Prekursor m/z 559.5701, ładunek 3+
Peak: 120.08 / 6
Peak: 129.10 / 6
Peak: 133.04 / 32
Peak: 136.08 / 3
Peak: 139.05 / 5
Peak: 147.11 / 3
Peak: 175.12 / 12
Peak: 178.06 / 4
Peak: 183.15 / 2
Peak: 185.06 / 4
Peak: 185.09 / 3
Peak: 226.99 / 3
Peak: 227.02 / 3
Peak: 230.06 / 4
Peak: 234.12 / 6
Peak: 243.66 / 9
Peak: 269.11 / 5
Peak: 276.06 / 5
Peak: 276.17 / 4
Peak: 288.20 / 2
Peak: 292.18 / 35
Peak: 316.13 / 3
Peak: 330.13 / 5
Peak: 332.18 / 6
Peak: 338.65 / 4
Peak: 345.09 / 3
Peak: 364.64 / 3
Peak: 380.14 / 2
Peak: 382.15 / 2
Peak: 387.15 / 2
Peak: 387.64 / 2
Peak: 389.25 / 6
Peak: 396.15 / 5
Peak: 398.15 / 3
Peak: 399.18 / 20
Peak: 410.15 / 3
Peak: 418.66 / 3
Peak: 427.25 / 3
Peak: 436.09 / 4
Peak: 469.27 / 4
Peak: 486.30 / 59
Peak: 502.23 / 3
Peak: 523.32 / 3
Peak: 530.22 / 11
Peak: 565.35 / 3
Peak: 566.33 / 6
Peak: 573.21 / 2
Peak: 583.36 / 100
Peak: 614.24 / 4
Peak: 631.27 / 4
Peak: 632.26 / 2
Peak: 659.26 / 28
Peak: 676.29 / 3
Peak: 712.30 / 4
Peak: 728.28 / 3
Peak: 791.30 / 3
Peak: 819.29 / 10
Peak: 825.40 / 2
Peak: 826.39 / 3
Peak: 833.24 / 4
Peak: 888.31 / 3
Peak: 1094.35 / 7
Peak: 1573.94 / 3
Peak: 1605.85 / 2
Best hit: [+57.0215]-GFHMEC[+57.0215]C[+57.0215]DPPLTR
Conf.: 65%
Alternative assignments: GFH[+57.0215]MEC[+57.0215]C[+57.0215]DPPLTR, 5%
Positional isomers that this scan does not fully resolve.
Neutral mass: 1675.688 Da
Labelled peaks, taking the likeliest candidate:
| m/z | ion |
|---|---|
| 120.08 | F immonium |
| 133.04 | C(cam) immonium |
| 175.12 | y1 |
| 234.12 | a2 |
| 243.66 | y4^2+ |
| 269.11 | int HM |
| 276.06 | int C[+57.0215]D |
| 276.17 | y2 |
| 292.18 | y5^2+ |
| 330.13 | b5^2+ |
| 380.14 | int HME-H2O |
| 389.25 | y3 |
| 398.15 | int HME |
| 399.18 | b3 |
| 410.15 | b6^2+ |
| 436.09 | int C[+57.0215]C[+57.0215]D |
| 469.27 | y4-NH3 |
| 486.30 | y4 |
| 502.23 | a4 |
| 530.22 | b4 |
| 565.35 | y5-H2O |
| 566.33 | y5-NH3 |
| 583.36 | y5 |
| 631.27 | a5 |
| 659.26 | b5 |
| 791.30 | a6 |
| 819.29 | b6 |
| 1094.35 | b8 |

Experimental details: Material from Homo sapiens was analysed. Digestion protease: trypsin. Which instrument and fragmentation? Orbitrap Exploris 480 and HCD.